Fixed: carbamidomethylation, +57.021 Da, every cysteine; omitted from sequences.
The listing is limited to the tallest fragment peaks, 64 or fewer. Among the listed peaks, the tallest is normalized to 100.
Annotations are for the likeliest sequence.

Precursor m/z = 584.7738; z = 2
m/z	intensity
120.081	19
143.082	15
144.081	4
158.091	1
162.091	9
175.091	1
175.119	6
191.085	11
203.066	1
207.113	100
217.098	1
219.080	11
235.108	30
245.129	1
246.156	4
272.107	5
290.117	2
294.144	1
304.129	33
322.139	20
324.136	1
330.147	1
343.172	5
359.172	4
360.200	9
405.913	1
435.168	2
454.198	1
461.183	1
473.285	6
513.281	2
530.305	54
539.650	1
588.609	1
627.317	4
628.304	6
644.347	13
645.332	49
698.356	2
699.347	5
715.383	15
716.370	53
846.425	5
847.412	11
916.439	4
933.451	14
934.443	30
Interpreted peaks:
y1 175.119
y2 246.156
y3 360.200
y4 473.285
y5 530.305
y6 645.332
y7 716.370
y8 847.412
y9 934.443
b2 235.108
b3 322.139
y1-NH3 158.091
y3-NH3 343.172
y5-NH3 513.281
y6-NH3 628.304
y7-NH3 699.347
y9-H2O 916.439
b2-H2O 217.098
b3-H2O 304.129
b4-H2O 435.168
a2 207.113
a3 294.144
internal-SM-CO 191.085
internal-SM 219.080
internal-SMA-H2O 272.107
internal-SMA 290.117
imm(F) 120.081
Candidates, best first:
* SFSMAN(+0.98)GLNAR - confident, 99%
Matched intensity: 83%
Backbone bonds with an ion: 9 of 10
Protein: Ras-related protein Rab-40B (RAB40B, Q12829)
Protein's organism: Homo sapiens
Stretches of unproven order: S1-F2

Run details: Sample origin: Homo sapiens. Protease: trypsin. Frag. method: HCD.